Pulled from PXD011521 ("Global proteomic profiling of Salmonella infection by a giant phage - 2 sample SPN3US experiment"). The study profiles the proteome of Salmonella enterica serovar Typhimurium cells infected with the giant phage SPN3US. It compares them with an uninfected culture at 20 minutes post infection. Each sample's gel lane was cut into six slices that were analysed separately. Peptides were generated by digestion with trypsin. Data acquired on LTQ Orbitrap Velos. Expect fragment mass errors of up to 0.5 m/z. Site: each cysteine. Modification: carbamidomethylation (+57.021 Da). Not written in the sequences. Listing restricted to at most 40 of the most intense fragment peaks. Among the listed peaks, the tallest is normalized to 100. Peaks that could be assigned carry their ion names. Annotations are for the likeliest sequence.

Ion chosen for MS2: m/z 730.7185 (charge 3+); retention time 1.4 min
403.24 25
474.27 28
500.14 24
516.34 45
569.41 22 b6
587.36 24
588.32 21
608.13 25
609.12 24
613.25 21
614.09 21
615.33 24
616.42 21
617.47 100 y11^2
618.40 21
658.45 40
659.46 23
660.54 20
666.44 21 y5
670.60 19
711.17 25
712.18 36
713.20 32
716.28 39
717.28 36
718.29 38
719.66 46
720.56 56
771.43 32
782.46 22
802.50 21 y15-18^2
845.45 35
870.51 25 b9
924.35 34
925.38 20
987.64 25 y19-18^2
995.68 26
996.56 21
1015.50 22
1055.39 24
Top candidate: VVVTGLGMLSPVGNTVESTW(ox)K
Assignment confidence: 0.35
Runners-up: anything else, probability 0.65
Observed mass: 2189.134 Da